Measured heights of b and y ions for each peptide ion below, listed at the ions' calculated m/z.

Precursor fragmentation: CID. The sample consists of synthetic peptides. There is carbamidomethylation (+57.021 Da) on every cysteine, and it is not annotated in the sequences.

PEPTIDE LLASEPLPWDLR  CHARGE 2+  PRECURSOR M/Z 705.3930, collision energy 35
{227.1754, 3}(b2) {288.2030, 4}(y2) {298.2125, 3}(b3)
{385.2445, 2}(b4) {403.2299, 2}(y3) {448.7531, 3}(y7^2)
{513.2744, 1}(y8^2) {514.2871, 23}(b5) {556.7904, 2}(y9^2)
{589.3093, 2}(y4) {592.3090, 8}(y10^2) {611.3399, 4}(b6)
{648.8510, 4}(y11^2) {686.3621, 25}(y5) {724.4240, 7}(b7)
{799.4461, 2}(y6) {821.4767, 1}(b8) {896.4988, 100}(y7)
{1007.5560, 2}(b9) {1025.5415, 7}(y8) {1112.5735, 11}(y9)
{1122.5830, 7}(b10) {1183.6106, 12}(y10)

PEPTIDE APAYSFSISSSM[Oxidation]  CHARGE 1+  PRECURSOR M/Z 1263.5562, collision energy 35
{403.1976, 10}(b4) {427.1493, 17}(y4) {490.2296, 9}(b5)
{540.2334, 19}(y5) {627.2654, 16}(y6) {637.2980, 41}(b6)
{724.3301, 22}(b7) {774.3339, 25}(y7) {837.4141, 100}(b8)
{861.3658, 34}(y8) {924.4462, 34}(b9) {1011.4782, 24}(b10)
{1024.4292, 28}(y9) {1095.4663, 9}(y10) {1098.5103, 36}(b11)
{1192.5190, 10}(y11)

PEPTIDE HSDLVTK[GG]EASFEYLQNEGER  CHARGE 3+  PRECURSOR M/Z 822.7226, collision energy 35
{304.1616, 2}(y2) {327.1663, 3}(b6^2) {340.1252, 7}(b3)
{361.1830, 22}(y3) {366.6672, 1}(y6^2) {423.2092, 5}(y7^2)
{448.2352, 7}(b7^2) {453.2092, 18}(b4) {490.2256, 21}(y4)
{504.7409, 4}(y8^2) {512.7565, 5}(b8^2) {548.2751, 9}(b9^2)
{552.2776, 80}(b5) {569.2622, 3}(y9^2) {591.7911, 6}(b10^2)
{604.2686, 80}(y5) {642.7964, 10}(y10^2) {653.3253, 29}(b6)
{665.3253, 14}(b11^2) {686.3124, 7}(y11^2) {721.8309, 9}(y12^2)
{729.8466, 29}(b12^2) {732.3271, 100}(y6) {786.3522, 9}(y13^2)
{811.3783, 37}(b13^2) {845.4112, 76}(y7) {867.9203, 28}(b14^2)
{895.4632, 10}(b7) {907.4212, 17}(y14^2) {931.9496, 46}(b15^2)
{957.9451, 22}(y15^2) {988.9711, 8}(b16^2) {1007.4792, 11}(y16^2)
{1008.4745, 77}(y8) {1024.5059, 11}(b8) {1053.4923, 26}(b17^2)
{1064.0212, 7}(y17^2) {1082.0031, 4}(b18^2) {1095.5430, 18}(b9)
{1121.5348, 23}(y18^2) {1137.5171, 55}(y9) {1146.5244, 13}(b19^2)
{1165.0508, 25}(y19^2) {1182.5750, 11}(b10) {1284.5854, 24}(y10)
{1329.6433, 4}(b11) {1371.6176, 27}(y11) {1442.6547, 9}(y12)
{1458.6859, 5}(b12) {1571.6973, 5}(y13) {1621.7493, 2}(b13)